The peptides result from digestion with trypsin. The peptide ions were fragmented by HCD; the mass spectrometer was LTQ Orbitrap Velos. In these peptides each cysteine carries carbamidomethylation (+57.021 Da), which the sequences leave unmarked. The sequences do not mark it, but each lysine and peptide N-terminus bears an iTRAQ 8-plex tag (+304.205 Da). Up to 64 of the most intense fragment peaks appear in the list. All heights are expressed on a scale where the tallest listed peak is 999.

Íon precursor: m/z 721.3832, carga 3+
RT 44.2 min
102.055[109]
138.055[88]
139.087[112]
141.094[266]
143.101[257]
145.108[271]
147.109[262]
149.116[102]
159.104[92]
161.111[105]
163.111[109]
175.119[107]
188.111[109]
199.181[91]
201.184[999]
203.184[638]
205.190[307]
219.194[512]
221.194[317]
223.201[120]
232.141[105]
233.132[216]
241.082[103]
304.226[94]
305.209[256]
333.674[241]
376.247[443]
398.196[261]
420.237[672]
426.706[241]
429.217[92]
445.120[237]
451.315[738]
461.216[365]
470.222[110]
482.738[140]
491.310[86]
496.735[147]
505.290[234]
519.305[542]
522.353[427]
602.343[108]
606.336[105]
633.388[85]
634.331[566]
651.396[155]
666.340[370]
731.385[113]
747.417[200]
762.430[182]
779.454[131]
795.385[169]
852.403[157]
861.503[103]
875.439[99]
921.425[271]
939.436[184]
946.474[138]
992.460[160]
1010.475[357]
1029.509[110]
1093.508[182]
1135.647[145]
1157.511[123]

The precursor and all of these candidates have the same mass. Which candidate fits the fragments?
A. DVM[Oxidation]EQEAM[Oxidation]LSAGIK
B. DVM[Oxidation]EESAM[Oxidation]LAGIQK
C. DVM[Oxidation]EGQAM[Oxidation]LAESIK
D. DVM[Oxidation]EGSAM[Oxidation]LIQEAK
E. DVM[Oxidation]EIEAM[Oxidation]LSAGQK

D
Matched b and y ion counts: 5 for A, 5 for B, 6 for C, 12 for D and 5 for E.

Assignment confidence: 99%
Assigned peaks:
immonium E: 102.06
intact tag: 305.21
b1: 420.24
y1: 451.32
a2: 491.31
b2: 519.31
y2: 522.35
b3-CH4SO: 602.34
y3-H2O: 633.39
y3: 651.40
b3: 666.34
b4-CH4SO: 731.39
y4-NH3: 762.43
y4: 779.45
b4: 795.39
b5: 852.40
b6-CH4SO: 875.44
b6-H2O: 921.43
b6: 939.44
b7-CH4SO: 946.47
b7-H2O: 992.46
b7: 1010.48
b8-CH4SO: 1093.51
b8: 1157.51